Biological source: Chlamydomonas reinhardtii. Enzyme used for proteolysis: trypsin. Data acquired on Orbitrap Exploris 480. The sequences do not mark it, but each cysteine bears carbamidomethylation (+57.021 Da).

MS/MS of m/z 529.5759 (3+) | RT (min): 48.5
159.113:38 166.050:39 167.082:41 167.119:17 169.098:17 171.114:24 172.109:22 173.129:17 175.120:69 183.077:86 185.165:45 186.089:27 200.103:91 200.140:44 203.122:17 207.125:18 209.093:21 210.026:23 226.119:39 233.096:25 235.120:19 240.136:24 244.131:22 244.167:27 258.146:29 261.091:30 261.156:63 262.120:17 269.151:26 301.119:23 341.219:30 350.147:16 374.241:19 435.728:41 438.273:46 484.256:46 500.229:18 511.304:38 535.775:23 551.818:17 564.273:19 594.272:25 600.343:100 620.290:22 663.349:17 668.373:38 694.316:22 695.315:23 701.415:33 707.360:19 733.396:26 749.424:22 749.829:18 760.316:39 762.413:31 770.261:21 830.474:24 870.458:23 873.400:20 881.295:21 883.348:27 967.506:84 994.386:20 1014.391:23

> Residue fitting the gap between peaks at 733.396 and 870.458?
Measured gap 137.062 versus residue mass 137.059: a match to histidine (H).

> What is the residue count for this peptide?
13 residues.

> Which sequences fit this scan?
AQMECPHDLMLNK (near certain, 99%)

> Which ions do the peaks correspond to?
172.109 [a2] | 183.077 [b2-NH3] | 200.103 [b2] | 244.131 [y2-NH3] | 261.156 [y2] | 350.147 [internal-PHD] | 374.241 [y3] | 435.728 [y7++] | 484.256 [y8++] | 564.273 [y9++] | 594.272 [internal-PHDLM] | 694.316 [y11++] | 707.360 [internal-PHDLML] | 733.396 [y6] | 749.829 [y12-NH3++] | 870.458 [y7] | 967.506 [y8]
Probably mixed in: GISMPPKQPDVPPPK, 3+, precursor 529.96. Ions: 171.114 [b2] | 244.167 [y2] | 258.146 [b3] | 341.219 [y3] | 438.273 [y4] | 749.424 [y7]